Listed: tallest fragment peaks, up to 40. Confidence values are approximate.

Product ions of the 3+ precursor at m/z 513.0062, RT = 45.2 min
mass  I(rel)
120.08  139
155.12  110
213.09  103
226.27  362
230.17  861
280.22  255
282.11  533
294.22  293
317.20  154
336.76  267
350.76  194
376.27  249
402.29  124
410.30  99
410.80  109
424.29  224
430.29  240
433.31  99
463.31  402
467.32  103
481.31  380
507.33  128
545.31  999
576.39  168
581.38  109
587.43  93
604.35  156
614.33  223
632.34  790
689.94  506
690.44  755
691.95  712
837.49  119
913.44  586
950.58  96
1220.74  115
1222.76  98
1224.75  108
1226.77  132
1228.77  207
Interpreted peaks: 230.17: tag ion, 690.44: y_4, 463.31: y_2, 481.31: b_4^2+, 294.22: b_1^2+, 376.27: y_1, 424.29: b_3^2+, 350.76: b_2^2+, 576.39: y_3, 120.08: Imm-F, 507.33: precursor-NH3^3+, 837.49: y_5, 581.38: b_6^2+, 950.58: y_6, 587.43: b_1
Candidate peptides:
1. [+229.1629]-K[+229.1629]LFNLSK[+229.1629] - 99%
Mods: a TMT 6/10/11-plex tag on the N-terminus, a TMT 6/10/11-plex tag on K1 and a TMT 6/10/11-plex tag on K7
Elemental formula: C64[13C]12H128N13[15N]3O16
Theoretical neutral mass: 1536.0008 Da
Precursor mass error: -2.6 ppm
Share of listed intensity explained: 37%
Backbone bonds with an ion: 6 of 6
Organism: Homo sapiens
Observed mass: 1535.997 Da
Residues whose order the peaks leave open: none

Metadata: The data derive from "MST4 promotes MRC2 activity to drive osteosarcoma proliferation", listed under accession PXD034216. Sample organism: Homo sapiens. The sample: strain: SaOS-2; material: osteosarcoma cells; tmt mix: MST4 overexpression and empty vector control, three replicates each. Digest: trypsin. Spectra from Orbitrap Fusion, fragmentation method HCD.